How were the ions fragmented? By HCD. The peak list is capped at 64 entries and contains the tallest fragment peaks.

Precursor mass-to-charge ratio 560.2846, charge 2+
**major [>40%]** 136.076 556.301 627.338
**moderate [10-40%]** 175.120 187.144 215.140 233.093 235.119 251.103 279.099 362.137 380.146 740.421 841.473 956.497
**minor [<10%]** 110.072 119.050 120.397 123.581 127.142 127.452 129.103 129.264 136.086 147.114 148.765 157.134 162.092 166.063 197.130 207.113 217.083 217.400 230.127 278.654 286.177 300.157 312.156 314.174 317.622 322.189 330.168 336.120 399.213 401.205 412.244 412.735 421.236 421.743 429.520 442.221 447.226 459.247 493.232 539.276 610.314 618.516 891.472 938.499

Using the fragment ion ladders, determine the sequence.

For precursor m/z 560.2846 and charge 2+: neutral mass 1118.555 Da.

Start at 19.018 (water plus a proton) and follow the y series from the C-terminus:
y1 175.120: +156.102 = R
y2 322.189: +147.069 = F
y3 459.247: +137.058 = H
y4 556.301: +97.054 = P
y5 627.338: +71.037 = A
y6 740.421: +113.083 = L/I
y7 841.473: +101.052 = T
y8 956.497: +115.024 = D
Taking the last y ion from MH+ leaves 163.06 = Y

b ladder as read from the N-terminus, with a proton (1.007) as the base:
b2 279.099: +278.092 = a gap (could be D + Y, or F + M, or M + M(+15.99), in either order)
b3 380.146: +101.047 = T
b4 493.232: +113.086 = L/I

Peptide match YDTLAPHFR; calc. mass 1118.551 Da. Note that the steps do not separate L from I.

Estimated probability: 0.99
Fragment assignments: 175.120 is y1, 322.189 is y2, 459.247 is y3, 556.301 is y4, 278.654 is y4(2+), 627.338 is y5, 314.174 is y5(2+), 740.421 is y6, 841.473 is y7, 421.236 is y7(2+), 956.497 is y8, 279.099 is b2, 380.146 is b3, 493.232 is b4, 442.221 is y3-NH3, 539.276 is y4-NH3, 610.314 is y5-NH3, 362.137 is b3-H2O, 251.103 is a2, 187.144 is TL-CO internal, 197.130 is TL-H2O internal, 215.140 is TL internal, 217.083 is DT internal, 235.119 is PH internal, 286.177 is TLA internal, 312.156 is DTL-H2O internal, 330.168 is DTL internal, 401.205 is DTLA internal, 110.072 is imm H, 136.076 is imm Y